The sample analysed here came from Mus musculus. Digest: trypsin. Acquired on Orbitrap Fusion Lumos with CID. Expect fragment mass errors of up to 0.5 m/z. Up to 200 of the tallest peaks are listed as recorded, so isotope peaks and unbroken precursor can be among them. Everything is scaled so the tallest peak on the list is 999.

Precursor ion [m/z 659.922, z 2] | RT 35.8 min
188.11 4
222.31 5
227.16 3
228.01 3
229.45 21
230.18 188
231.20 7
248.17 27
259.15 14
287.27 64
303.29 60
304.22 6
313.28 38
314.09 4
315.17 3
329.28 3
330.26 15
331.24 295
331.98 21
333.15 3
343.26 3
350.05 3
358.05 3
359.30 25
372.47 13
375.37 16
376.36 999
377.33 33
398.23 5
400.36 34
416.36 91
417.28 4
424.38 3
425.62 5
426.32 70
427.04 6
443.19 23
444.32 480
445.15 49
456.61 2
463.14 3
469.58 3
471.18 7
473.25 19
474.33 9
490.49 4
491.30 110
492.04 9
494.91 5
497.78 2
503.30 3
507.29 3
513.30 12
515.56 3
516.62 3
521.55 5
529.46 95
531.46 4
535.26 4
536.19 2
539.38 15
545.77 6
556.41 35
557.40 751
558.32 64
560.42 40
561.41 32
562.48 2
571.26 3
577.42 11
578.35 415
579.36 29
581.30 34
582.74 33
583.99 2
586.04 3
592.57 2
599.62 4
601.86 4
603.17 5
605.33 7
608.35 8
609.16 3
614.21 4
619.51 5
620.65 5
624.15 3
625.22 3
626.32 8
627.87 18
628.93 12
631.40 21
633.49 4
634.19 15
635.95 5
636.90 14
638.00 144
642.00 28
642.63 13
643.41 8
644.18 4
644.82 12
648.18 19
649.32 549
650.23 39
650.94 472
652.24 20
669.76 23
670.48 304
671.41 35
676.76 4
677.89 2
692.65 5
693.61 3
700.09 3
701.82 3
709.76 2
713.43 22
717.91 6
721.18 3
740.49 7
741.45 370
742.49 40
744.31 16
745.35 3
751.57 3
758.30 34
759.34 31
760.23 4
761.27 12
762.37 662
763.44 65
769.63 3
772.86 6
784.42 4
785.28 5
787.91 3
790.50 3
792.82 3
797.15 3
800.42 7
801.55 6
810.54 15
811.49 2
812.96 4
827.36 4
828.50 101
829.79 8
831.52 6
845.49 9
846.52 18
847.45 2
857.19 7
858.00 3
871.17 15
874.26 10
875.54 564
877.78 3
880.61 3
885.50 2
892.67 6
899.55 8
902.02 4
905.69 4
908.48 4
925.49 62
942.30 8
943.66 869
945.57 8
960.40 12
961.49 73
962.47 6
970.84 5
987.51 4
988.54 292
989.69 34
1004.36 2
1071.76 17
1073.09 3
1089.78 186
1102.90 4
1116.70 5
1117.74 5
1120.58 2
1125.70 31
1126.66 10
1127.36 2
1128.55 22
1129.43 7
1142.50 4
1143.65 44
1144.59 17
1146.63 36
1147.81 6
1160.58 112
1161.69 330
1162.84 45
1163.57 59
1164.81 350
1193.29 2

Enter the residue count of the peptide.
Residue count: 8.

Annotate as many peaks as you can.
y1 +K[+229.1629] 376.36
y2 +D 491.30
y3 +S 578.35
y4 +A 649.32
y5 +L 762.37
y6 +I 875.54
y7 +I 988.54
b1 +[+229.1629]-T 331.24
b2 +I 444.32
b3 +I 557.40
b4 +L 670.48
b5 +A 741.45
b6 +S 828.50
b7 +D 943.66
y1-NH3 359.30
y3-H2O 560.42
y4-H2O 631.40
b2-H2O 426.32
b7-H2O 925.49
a1 303.29
a2 416.36
a3 529.46
p-H2O 2+ 650.94
y1 iso1 377.33
b2 iso1 445.15
b3 iso1 558.32
y3 iso1 579.36
y4 iso1 650.23
b4 iso1 671.41
b5 iso1 742.49
y5 iso1 763.44
y7 iso1 989.69

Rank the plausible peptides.
[+229.1629]-TIILASDK[+229.1629] (99%)

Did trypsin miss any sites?
No, none.

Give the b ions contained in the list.
b1, b2, b3, b4, b5, b6 and b7.

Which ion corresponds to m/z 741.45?
m/z 741.45 is labelled b5, which refers to the first 5 residues (TIILA), charge 1+.

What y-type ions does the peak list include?
y1, y2, y3, y4, y5, y6 and y7.